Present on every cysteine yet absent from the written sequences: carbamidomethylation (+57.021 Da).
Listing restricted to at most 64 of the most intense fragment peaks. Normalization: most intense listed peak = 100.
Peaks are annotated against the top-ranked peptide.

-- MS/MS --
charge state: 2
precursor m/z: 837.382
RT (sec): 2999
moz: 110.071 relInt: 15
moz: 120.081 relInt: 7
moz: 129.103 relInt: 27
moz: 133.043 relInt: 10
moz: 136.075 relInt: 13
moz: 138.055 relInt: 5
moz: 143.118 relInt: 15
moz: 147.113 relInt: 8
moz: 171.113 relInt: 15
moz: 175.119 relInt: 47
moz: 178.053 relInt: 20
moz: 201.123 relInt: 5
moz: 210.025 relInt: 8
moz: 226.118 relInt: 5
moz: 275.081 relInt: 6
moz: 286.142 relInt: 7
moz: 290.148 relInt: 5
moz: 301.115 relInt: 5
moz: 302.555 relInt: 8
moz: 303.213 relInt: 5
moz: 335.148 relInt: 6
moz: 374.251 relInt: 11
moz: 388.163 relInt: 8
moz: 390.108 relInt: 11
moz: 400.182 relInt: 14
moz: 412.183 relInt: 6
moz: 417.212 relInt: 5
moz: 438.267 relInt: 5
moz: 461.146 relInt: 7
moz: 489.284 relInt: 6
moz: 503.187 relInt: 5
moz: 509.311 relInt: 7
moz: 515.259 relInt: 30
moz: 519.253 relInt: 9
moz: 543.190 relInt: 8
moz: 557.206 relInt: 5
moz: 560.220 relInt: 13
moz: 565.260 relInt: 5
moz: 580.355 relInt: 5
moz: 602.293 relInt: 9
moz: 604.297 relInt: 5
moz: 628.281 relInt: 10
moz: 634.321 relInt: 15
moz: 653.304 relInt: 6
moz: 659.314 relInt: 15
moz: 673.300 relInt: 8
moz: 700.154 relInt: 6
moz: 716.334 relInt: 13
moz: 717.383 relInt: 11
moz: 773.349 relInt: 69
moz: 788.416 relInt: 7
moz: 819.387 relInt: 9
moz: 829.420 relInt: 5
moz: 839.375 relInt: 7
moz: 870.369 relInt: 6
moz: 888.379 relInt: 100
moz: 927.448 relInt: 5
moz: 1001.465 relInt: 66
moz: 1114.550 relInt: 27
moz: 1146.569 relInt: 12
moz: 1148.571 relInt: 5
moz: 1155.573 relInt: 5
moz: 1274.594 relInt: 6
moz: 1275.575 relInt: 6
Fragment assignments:
mz,ion
175.119,y1
290.148,y2
515.259,y4
602.293,y5
659.314,y6
716.334,y7
773.349,y8
888.379,y9
1001.465,y10
1114.550,y11
1274.594,y12
171.113,b2
286.142,b3
400.182,b4
560.220,b5
673.300,b6
870.369,y9-H2O
543.190,b5-NH3
143.118,a2
226.118,internal PQ
275.081,internal NC
301.115,internal ADN
388.163,internal NCL
390.108,internal DNC
461.146,internal ADNC
133.043,imm(C(cam))
Matches:
#1 VADNCLIDGGGSPQDR: 99%
Modifications: only the fixed ones
Calculated monoisotopic mass: 1672.7475 Da
Intensity explained: 63%
Backbone bonds with an ion: 13 of 15
From protein: Uncharacterized protein (GEV33_001306, A0A8J6HMJ1)
Location: 95-110
Measured neutral mass: 1672.749 Da

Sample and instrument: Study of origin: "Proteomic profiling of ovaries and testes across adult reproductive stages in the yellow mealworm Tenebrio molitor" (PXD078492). The sample was sourced from Tenebrio molitor. Sample details: material: ovary; time: 1 days post-eclosion. The digestion used trypsin. The measurements used Q Exactive HF as the mass spectrometer and HCD for fragmentation.